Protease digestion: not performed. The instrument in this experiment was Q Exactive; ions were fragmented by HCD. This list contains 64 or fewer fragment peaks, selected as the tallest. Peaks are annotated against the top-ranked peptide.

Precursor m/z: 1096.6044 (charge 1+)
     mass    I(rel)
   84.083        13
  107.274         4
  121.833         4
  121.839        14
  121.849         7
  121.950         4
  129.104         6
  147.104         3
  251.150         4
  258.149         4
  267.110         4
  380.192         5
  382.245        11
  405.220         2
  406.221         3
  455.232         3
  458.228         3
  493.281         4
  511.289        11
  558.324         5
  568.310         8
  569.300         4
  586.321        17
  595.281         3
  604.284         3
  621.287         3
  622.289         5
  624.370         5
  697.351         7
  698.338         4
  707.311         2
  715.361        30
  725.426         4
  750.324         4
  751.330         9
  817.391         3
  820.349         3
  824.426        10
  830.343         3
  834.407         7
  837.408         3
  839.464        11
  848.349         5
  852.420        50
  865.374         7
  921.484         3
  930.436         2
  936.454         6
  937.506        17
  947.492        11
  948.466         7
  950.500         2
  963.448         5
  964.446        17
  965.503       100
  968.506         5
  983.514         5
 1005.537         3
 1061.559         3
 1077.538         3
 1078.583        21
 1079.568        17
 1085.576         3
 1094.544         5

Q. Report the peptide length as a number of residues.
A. Its length is 9 residues.

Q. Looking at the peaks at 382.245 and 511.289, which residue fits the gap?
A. Gap of 129.044 observed, consistent with residue mass 129.043 for glutamate (E).

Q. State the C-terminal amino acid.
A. Leucine or isoleucine, symbol L/I.

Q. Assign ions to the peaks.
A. internal-HL = 251.150, b2 = 258.149, internal-EH = 267.110, internal-IEH = 380.192, y3 = 382.245, b4-H2O = 455.232, internal-ENTI = 458.228, y4-H2O = 493.281, y4 = 511.289, a5 = 558.324, b5-H2O = 568.310, b5-NH3 = 569.300, b5 = 586.321, y5 = 624.370, b6-H2O = 697.351, b6-NH3 = 698.338, b6 = 715.361, y6 = 725.426, a7 = 824.426, b7-H2O = 834.407, y7 = 839.464, b7 = 852.420, a8 = 937.506, b8-H2O = 947.492, b8-NH3 = 948.466, y8-H2O = 950.500, b8 = 965.503, y8 = 968.506, p-H2O = 1078.583, p-NH3 = 1079.568

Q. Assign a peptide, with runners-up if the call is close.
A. KENTIEHLL
Estimated probability: 99%

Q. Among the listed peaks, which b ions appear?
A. b2, b5, b6, b7 and b8.